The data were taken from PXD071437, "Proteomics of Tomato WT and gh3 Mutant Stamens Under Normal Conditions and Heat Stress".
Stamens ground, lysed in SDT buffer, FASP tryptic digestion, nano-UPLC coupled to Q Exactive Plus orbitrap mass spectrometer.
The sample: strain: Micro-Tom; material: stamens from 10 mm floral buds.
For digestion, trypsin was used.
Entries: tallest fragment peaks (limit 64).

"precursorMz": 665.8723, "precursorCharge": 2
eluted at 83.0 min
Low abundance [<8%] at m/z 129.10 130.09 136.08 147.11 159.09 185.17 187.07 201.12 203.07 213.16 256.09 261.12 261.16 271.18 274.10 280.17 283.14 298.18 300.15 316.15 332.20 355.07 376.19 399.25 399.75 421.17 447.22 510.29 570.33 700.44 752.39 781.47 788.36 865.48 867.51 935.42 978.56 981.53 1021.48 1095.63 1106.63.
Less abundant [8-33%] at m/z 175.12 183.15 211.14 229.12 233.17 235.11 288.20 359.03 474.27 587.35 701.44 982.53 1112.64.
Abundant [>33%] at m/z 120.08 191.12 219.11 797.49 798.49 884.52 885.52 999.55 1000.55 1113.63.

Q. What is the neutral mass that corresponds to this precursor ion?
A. It comes to 1329.730 Da, via (m/z − 1.00728) × 2.

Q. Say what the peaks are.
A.
y1	175.12
y2	288.20
y4	474.27
y5	587.35
y6	700.44
y7	797.49
y7 2+	399.25
y8	884.52
y9	999.55
y10	1112.64
b2	219.11
b3	332.20
b4	447.22
y2-NH3	271.18
y5-NH3	570.33
y9-H2O	981.53
a2	191.12
PI-CO internal	183.15
GE internal	187.07
ID-CO internal	201.12
DS internal	203.07
PI internal	211.14
ID internal	229.12
FI-CO internal	233.17
FI internal	261.16
SPI-H2O internal	280.17
SPI internal	298.18
IGE internal	300.15
IDS internal	316.15
FID internal	376.19
immonium F	120.08

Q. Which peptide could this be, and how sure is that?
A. {"AFIDSPIIGEIR": "99%"}

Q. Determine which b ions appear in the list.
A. b2, b3 and b4.

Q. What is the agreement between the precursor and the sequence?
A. Calculated m/z 665.8719 implies an error of +0.6 ppm.